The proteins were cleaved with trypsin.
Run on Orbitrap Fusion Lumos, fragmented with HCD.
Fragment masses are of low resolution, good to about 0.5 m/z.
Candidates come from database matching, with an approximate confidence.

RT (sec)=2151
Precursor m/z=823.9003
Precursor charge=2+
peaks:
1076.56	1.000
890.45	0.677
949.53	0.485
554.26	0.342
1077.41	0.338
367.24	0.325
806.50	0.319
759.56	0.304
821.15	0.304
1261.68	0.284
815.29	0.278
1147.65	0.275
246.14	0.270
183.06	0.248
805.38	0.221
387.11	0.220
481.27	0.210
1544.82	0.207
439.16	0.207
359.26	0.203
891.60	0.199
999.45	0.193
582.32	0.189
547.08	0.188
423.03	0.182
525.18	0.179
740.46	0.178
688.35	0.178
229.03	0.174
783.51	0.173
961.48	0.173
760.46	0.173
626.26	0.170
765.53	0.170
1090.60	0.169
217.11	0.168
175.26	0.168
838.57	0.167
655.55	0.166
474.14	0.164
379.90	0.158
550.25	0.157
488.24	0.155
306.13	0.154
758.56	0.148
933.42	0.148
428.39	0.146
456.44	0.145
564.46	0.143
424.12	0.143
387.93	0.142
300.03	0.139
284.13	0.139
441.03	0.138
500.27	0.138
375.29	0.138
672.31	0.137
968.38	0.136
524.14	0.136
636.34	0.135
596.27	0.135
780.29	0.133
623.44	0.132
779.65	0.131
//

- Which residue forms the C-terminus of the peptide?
  R = arginine.

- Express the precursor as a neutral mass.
  (m/z − 1.00728) × 2 = 1645.786 Da.

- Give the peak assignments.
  {"175.26": "y1", "246.14": "y2", "375.29": "y3", "488.24": "y4", "759.56": "y7", "890.45": "y8", "1076.56": "y9", "1147.65": "y10", "1261.68": "y11", "500.27": "b5", "554.26": "b6-NH3", "740.46": "b7-NH3", "688.35": "y6 or y12^2+", "760.46": "y7 iso1", "891.60": "y8 iso1", "1077.41": "y9 iso1"}

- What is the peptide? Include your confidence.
  ISANNAWMAAELEAR (confident, 99%)

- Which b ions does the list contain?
  b5.

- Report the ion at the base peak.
  The signal at m/z 1076.56 is annotated y9: the last 9 residues (WMAAELEAR), charge 1+.

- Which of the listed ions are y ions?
  y1, y2, y3, y4, y7, y8, y9, y10 and y11.